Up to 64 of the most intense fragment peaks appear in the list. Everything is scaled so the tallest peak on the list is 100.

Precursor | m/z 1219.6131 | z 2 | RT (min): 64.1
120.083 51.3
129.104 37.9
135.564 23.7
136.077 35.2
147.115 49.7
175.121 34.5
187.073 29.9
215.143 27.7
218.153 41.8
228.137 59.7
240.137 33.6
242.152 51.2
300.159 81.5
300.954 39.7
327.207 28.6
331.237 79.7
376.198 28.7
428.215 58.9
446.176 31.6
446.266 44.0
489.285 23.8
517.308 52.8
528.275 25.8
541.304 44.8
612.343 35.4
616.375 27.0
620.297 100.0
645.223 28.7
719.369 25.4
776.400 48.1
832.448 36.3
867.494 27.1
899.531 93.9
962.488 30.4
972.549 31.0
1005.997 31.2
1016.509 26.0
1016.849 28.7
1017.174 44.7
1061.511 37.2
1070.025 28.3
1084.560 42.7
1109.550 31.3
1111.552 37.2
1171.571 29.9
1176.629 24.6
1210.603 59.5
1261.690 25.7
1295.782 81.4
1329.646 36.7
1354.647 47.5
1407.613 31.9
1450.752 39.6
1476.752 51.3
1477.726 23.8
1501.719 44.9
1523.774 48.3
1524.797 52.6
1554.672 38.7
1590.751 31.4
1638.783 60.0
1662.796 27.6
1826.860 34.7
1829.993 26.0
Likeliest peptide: DAIQLASTHFSSAFWC(+57.02)VADLAK [99%]
Monoisotopic mass: 2437.1736 Da
Cleavages seen: 18 of 21
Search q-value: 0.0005
Source protein: Methyltransferase domain-containing protein (RAK27_15500, A0AAW9JT87)
Position in protein: 131-152
Taxon: Carnobacterium maltaromaticum
Measured neutral mass: 2437.212 Da
Order taken from the database: D1-A2, S7-T8, S12-A13
Matched peaks:
120.083: Imm-F
129.104: y1-H2O+
147.115: y1+
187.073: b2+
218.153: y2+
242.152: internal IQ
300.159: b3+
331.237: y3+
428.215: b4+
446.176: internal C(+57.02)VAD
446.266: y4+
517.308: y5+
541.304: b5+
612.343: b6+
616.375: y6+
776.400: y7+
962.488: y8+
1005.997: y18++
1061.511: y19-NH3++
1070.025: y19++
1084.560: b10+
1109.550: y9+
1171.571: b11+
1210.603: prec-H2O++
1329.646: b13+
1354.647: y12+
1476.752: b14+
1501.719: y13+
1638.783: y14+
1662.796: b15+
1826.860: y16+

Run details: Recorded for this sample: material: bacterial cells; medium: meat simulation medium; time: exponential growth phase. For digestion, trypsin was used. Instrument and fragmentation method: Q Exactive HF-X, HCD.